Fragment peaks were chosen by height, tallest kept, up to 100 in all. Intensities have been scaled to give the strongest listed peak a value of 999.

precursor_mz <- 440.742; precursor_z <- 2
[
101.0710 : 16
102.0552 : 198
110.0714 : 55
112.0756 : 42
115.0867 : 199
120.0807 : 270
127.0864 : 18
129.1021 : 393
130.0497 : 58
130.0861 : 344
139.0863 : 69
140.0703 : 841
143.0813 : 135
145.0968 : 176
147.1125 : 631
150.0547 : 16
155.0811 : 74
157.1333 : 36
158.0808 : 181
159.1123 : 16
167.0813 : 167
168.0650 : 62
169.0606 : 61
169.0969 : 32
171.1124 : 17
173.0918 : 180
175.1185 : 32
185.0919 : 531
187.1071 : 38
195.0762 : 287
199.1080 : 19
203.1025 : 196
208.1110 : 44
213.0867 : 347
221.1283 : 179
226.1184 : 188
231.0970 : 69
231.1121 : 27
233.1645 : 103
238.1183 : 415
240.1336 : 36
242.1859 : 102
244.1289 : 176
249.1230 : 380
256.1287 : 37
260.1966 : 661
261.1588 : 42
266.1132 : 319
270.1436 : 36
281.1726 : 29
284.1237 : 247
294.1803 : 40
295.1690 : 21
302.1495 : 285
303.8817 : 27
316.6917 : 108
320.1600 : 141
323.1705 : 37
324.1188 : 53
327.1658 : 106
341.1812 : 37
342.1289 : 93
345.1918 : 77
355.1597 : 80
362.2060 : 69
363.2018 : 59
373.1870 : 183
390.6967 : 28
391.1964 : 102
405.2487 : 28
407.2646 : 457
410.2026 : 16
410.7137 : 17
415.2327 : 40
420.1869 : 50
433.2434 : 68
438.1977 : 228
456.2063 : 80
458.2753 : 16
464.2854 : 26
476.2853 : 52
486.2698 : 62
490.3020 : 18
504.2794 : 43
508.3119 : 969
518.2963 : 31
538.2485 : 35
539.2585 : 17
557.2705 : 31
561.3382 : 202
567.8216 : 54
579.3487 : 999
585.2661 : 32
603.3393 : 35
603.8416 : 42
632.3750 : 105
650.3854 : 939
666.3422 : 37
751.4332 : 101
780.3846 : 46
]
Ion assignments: 102.0552 [a1+], 115.0867 [internal AA-CO], 120.0807 [imm F], 129.1021 [y1-H2O+], 130.0861 [y1-NH3+], 143.0813 [internal AA], 145.0968 [internal TA-CO], 147.1125 [y1+], 155.0811 [internal TA-H2O], 173.0918 [internal TA], 203.1025 [a2+], 213.0867 [b2-H2O+], 221.1283 [internal TF-CO], 226.1184 [internal TAA-H2O], 231.0970 [b2+], 231.1121 [internal TF-H2O], 233.1645 [internal FL-CO], 242.1859 [y2-H2O+], 244.1289 [internal TAA], 249.1230 [internal TF], 260.1966 [y2+], 261.1588 [internal FL], 281.1726 [y5-H2O++], 284.1237 [b3-H2O+], 302.1495 [internal ATF-H2O], 316.6917 [y6-H2O++], 320.1600 [internal ATF], 355.1597 [b4-H2O+], 362.2060 [internal TFL], 391.1964 [internal AATF], 407.2646 [y3+], 433.2434 [internal ATFL], 456.2063 [b5-H2O+], 490.3020 [y4-H2O+], 508.3119 [y4+], 561.3382 [y5-H2O+], 579.3487 [y5+], 632.3750 [y6-H2O+], 650.3854 [y6+], 751.4332 [y7+]
Best hit: ETAATFLK
How sure: 99%
Modifications: none
Elemental formula: C40H65N9O13
Matched intensity: 66%
Neutral mass: 879.469 Da
Order not fixed by the main ion series: none

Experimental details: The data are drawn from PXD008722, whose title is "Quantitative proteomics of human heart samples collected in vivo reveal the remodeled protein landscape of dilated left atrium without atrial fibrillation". The sample analysed here came from Homo sapiens. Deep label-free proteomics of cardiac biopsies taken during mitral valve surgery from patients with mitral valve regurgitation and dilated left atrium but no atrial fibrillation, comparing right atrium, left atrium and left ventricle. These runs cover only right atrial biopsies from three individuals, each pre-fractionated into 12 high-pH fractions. The sample: material: right atrium biopsy; clinical group: mitral valve regurgitation; fraction: 3. The digesting enzyme was trypsin. MS/MS on Q Exactive, fragmentation by HCD.